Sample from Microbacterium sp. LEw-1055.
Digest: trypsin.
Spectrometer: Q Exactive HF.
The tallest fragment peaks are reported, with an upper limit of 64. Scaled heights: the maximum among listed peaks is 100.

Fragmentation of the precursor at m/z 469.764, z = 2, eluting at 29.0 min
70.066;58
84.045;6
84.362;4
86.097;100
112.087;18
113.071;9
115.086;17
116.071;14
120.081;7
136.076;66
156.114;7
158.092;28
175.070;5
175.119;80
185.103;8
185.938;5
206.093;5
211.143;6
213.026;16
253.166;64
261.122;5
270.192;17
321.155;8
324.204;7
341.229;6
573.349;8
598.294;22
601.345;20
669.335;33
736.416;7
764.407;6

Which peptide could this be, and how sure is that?
IRAPYYR
Probability correct: 95%

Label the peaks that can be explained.
- immonium P, 70.066
- immonium L/I, 86.097
- immonium R-NH3, 112.087
- immonium Y, 136.076
- y1-NH3, 158.092
- y1, 175.119
- b2-NH3, 253.166
- PY internal, 261.122
- b2, 270.192
- y2-NH3, 321.155
- b3-NH3, 324.204
- b3, 341.229
- a5, 573.349
- y4, 598.294
- b5, 601.345
- y5, 669.335
- a6, 736.416
- b6, 764.407

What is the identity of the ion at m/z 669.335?
m/z 669.335 corresponds to y5, i.e. the last 5 residues (APYYR), charge 1+.